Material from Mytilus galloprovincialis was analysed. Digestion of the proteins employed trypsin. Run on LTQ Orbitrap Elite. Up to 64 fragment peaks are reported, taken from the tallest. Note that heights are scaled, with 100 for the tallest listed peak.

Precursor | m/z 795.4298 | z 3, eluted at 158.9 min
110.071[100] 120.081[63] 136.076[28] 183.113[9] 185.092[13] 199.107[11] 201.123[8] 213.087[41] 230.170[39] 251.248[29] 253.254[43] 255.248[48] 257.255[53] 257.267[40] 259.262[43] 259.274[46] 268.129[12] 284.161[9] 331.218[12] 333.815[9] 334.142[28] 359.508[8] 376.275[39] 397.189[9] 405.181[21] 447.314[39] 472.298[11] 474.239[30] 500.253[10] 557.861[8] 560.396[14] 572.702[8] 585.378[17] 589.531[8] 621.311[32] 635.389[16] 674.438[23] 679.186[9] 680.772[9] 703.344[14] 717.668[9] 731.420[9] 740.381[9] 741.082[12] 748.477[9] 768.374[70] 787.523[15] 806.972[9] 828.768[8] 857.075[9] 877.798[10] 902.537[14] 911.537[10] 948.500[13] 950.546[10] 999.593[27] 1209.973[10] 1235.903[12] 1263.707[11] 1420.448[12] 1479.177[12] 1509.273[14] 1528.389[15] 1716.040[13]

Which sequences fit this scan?
1. M(ox)SVAINAFTVTAYPDINIAK(tmt) (confidence 99%)

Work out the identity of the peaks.
120.081 [imm F]; 136.076 [imm Y]; 230.170 [intact tag]; 334.142 [b3]; 376.275 [y1]; 405.181 [b4]; 447.314 [y2]; 500.253 [b5-H2O]; 560.396 [y3]; 674.438 [y4]; 703.344 [b7]; 787.523 [y5]; 999.593 [y7]

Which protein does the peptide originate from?
Vitellogenin (MGAL_10B083961, A0A8B6F3S5), residues 449 to 468.

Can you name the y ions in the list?
y1, y2, y3, y4, y5 and y7.

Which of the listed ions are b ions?
b3, b4 and b7.

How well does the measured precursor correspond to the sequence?
The m/z should be 795.4293 in theory, so the error is +0.6 ppm.